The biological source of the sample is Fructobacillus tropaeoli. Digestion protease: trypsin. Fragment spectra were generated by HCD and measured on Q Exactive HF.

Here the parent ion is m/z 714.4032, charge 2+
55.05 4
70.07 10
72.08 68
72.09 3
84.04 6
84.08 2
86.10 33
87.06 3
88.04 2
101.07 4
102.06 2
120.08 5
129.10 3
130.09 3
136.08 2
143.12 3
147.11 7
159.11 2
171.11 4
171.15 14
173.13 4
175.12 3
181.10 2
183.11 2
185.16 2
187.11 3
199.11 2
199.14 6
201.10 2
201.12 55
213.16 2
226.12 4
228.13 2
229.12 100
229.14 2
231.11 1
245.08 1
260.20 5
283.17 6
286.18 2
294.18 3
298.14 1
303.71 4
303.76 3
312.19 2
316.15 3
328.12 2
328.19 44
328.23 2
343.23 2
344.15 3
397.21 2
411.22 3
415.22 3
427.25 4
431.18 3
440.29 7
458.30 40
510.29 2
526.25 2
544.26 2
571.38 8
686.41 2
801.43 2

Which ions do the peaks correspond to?
147.11 is y(1), 260.20 is y(2), 458.30 is y(4), 571.38 is y(5), 686.41 is y(6), 801.43 is y(7), 229.12 is b(2), 328.19 is b(3), 427.25 is b(4), 129.10 is y(1)-H2O, 130.09 is y(1)-NH3, 343.23 is y(3)-H2O, 440.29 is y(4)-H2O, 88.04 is a(1), 201.12 is a(2), 159.11 is int VS-CO, 171.11 is int PT-CO, 171.15 is int VV-CO, 181.10 is int PT-H2O, 185.16 is int LV-CO, 187.11 is int VS, 199.11 is int PT, 199.14 is int VV, 213.16 is int LV, 286.18 is int VVS, 294.18 is int LPT-H2O, 298.14 is int SLD-H2O, 312.19 is int LPT, 316.15 is int SLD, 344.15 is int LDD, 415.22 is int VSLD, 431.18 is int SLDD, 70.07 is imm. P, 72.08 is imm. V, 84.08 is imm. K-NH3, 86.10 is imm. L/I

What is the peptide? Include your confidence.
DLVVSLDDLPTIK
Probability correct: 0.99

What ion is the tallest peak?
The ion b(2) gives the peak at m/z 229.12; it corresponds to the first 2 residues (DL), charge 1+.

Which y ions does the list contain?
y1, y2, y4, y5, y6 and y7.

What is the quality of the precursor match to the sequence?
Since the calculated m/z is 714.4032, the error works out to 0.0 ppm.